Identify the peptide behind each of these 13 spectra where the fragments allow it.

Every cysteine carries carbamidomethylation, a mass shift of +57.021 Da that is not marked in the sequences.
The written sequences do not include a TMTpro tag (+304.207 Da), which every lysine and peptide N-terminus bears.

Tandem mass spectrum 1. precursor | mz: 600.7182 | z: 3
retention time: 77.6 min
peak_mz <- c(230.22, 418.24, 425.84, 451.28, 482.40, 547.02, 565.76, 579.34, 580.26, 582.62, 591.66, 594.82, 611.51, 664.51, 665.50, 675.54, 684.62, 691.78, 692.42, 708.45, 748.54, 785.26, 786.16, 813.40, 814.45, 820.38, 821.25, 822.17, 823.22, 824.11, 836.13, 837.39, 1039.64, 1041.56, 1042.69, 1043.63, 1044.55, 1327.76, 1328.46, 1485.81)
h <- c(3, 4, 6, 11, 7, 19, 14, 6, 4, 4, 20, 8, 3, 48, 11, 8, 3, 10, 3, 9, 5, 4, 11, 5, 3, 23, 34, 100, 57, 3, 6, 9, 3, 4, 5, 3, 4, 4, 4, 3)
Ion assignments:
ion	m/z
b1	418.24
b2++	425.84
y1	451.28
b3++	482.40
b4++	547.02
y2	579.34
precursor-H2O+++	594.82
b5++	611.51
b6++	675.54
y6++	691.78
y3	708.45
y4-NH3	820.38
y4	837.39
Best hit: LKIEEQK
Reliability: tentative
Competing matches: IKLEEQK (tentative)

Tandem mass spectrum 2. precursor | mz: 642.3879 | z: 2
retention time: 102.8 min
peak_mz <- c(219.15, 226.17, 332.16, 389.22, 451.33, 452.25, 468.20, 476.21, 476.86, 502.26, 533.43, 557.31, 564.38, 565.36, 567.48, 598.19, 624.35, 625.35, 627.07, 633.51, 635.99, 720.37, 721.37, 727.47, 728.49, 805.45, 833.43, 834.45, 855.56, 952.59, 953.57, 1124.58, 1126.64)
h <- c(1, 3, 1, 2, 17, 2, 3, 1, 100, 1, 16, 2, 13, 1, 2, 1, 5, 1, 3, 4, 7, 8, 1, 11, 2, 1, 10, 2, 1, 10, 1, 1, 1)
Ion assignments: no ion series assigned
Best hit: unassigned

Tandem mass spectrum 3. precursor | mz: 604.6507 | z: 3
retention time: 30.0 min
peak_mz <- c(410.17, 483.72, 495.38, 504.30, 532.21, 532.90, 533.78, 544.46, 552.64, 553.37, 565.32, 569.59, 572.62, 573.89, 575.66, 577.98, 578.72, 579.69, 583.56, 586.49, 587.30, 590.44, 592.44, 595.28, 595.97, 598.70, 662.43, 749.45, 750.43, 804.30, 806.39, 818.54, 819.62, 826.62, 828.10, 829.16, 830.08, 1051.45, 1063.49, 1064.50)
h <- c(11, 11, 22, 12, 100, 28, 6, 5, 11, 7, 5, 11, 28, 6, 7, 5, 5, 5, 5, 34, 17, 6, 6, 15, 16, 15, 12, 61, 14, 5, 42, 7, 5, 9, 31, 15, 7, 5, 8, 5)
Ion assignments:
ion	m/z
b4++	410.17
b6++	532.21
y2	565.32
precursor-H2O+++	598.70
y3	662.43
y4	749.45
y4 isotope	750.43
b6	1063.49
b6 isotope	1064.50
Best hit: RNEDEDSPNK
Reliability: tentative

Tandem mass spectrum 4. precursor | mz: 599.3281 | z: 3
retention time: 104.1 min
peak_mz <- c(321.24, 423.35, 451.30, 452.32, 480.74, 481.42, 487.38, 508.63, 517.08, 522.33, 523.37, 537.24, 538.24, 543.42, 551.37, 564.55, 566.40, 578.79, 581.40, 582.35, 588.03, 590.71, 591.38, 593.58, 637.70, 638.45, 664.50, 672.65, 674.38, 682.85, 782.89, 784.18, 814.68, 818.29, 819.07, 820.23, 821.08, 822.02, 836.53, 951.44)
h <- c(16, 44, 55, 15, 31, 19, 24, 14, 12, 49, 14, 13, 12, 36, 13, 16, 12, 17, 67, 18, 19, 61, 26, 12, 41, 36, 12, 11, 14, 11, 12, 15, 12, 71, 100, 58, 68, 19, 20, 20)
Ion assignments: no ion series assigned
Best hit: unidentified

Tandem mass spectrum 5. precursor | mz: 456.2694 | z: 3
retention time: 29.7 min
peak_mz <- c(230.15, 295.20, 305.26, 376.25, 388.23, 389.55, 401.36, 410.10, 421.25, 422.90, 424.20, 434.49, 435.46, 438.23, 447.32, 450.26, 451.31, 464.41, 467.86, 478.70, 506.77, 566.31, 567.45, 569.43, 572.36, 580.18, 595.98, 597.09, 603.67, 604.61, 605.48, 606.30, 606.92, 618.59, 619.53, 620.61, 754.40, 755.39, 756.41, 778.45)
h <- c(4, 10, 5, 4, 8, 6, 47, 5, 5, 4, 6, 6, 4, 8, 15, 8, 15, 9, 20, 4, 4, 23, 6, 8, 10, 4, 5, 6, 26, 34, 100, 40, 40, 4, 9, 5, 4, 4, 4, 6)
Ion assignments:
ion	m/z
b3++	295.20
b1	376.25
b5++	401.36
y1	451.31
y5++	467.86
y2	566.31
y2 isotope	567.45
b3-NH3	572.36
y4	778.45
Best hit: AGRPDDK
Reliability: fair

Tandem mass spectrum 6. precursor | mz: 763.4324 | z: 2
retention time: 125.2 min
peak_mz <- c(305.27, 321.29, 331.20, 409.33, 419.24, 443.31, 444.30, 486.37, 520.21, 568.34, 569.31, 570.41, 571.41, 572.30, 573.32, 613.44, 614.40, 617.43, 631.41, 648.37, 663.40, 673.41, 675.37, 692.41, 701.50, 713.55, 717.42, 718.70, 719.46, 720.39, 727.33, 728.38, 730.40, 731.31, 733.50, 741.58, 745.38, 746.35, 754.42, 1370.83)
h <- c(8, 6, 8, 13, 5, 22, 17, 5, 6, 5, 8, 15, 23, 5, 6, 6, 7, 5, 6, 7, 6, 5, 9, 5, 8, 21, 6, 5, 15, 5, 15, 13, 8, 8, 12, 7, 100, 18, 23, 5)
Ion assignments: no ion series assigned
Best hit: none found

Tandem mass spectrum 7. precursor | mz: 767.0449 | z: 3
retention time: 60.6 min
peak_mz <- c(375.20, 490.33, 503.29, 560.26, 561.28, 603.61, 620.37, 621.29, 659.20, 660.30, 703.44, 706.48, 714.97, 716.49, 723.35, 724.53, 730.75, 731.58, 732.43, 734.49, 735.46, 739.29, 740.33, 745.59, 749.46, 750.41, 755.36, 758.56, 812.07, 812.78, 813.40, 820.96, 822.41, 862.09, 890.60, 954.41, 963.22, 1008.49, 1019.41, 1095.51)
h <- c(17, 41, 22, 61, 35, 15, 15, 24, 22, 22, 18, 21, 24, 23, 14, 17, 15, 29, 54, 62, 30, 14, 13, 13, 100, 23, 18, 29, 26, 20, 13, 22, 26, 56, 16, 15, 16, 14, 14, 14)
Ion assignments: no ion series assigned
Best hit: no peptide assigned

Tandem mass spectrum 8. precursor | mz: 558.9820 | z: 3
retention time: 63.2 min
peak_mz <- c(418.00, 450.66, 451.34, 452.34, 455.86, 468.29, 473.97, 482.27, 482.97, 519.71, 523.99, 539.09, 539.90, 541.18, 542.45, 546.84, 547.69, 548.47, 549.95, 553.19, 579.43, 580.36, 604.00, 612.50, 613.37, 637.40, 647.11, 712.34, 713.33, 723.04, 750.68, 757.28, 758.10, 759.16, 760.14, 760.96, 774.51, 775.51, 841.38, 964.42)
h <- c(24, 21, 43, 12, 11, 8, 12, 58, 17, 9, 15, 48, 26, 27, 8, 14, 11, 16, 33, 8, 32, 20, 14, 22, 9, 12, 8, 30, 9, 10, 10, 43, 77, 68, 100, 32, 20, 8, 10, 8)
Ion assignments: no ion series assigned
Best hit: unknown

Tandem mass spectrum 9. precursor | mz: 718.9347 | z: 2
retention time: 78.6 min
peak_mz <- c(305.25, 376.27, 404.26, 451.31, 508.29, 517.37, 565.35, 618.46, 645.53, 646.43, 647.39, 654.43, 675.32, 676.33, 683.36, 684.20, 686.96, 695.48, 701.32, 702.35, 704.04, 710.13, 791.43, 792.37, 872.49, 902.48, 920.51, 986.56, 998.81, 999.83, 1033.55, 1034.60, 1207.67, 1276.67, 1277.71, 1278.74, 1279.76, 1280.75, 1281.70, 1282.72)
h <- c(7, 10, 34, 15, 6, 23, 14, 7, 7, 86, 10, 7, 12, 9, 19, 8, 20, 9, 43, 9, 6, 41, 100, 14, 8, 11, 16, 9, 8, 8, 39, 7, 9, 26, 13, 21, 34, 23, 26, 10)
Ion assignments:
ion	m/z
a1	376.27
b1	404.26
y1	451.31
y6-H2O++	508.29
b2	517.37
y2	565.35
a3	618.46
b3	646.43
b3 isotope	647.39
precursor-H2O++	710.13
y4	791.43
y4 isotope	792.37
b5	872.49
y5-H2O	902.48
y5	920.51
b6	986.56
y6	1033.55
y6 isotope	1034.60
Best hit: VLEPENK
Reliability: fair

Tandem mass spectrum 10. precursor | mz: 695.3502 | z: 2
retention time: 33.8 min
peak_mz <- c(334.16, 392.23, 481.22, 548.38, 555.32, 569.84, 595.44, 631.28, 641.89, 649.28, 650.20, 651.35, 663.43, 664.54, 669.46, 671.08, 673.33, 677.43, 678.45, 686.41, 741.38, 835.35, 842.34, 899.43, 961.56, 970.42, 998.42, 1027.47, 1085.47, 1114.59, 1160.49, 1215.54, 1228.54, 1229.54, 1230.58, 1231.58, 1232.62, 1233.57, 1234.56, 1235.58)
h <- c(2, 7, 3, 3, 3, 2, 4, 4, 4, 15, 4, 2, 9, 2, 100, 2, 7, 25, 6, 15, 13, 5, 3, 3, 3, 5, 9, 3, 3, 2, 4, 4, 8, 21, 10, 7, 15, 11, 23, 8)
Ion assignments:
ion	m/z
b1	392.23
b2	548.38
precursor-H2O++	686.41
y6	842.34
y7	998.42
b7	1215.54
Best hit: SRMMEEFR
Reliability: tentative

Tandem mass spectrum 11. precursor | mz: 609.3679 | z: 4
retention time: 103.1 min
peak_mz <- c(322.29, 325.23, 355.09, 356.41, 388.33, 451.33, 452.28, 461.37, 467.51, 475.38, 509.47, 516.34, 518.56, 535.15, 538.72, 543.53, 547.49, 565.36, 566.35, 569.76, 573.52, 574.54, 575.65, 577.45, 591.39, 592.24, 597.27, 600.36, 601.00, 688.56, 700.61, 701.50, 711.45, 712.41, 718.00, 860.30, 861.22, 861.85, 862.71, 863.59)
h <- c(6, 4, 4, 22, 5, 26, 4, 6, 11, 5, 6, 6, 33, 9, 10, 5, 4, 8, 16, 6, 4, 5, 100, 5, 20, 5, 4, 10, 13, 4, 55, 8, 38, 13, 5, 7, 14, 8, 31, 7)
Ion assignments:
ion	m/z
y3++	356.41
y1	451.33
y1 isotope	452.28
y6++	518.56
b7++	700.61
y3	711.45
y3 isotope	712.41
b10++	862.71
Best hit: IYADSLKPNIPYK
Reliability: tentative

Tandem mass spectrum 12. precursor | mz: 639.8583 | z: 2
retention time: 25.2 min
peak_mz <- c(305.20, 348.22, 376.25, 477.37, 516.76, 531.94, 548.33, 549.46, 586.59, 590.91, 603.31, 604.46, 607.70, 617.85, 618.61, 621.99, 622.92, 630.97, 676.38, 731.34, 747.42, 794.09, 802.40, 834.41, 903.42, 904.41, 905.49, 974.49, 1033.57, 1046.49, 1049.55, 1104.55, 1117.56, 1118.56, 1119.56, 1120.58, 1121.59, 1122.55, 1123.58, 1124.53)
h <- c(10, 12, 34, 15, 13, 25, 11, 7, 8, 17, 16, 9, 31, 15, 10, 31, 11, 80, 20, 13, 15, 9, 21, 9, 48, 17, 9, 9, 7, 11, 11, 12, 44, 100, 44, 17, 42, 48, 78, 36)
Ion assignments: no ion series assigned
Best hit: unknown

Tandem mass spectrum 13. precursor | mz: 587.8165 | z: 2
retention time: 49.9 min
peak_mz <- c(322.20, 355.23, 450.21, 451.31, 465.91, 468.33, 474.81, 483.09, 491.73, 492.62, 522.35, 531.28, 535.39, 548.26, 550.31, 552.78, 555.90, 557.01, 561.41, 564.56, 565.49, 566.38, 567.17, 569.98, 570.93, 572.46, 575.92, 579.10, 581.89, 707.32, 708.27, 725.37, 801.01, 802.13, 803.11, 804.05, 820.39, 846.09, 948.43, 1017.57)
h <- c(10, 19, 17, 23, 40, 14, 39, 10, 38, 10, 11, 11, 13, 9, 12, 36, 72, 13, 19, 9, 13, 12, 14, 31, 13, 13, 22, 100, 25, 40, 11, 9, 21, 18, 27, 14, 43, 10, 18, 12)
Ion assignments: no ion series assigned
Best hit: no reliable match

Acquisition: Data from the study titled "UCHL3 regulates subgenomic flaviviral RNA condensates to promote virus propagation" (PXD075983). Organism(s): Homo sapiens. The sample: strain: HEK293; material: streptavidin pulldown of cell lysate; extract: biotinylated proteins (BASU proximity labelling, streptavidin enrichment); mixed conditions: ZIKV sfRNA-BoxB or control RNA motif, Zika virus or mock infection. Proteolysis: trypsin. Setup: Q Exactive HF, CID. Fragment masses are of low resolution, good to about 0.5 m/z.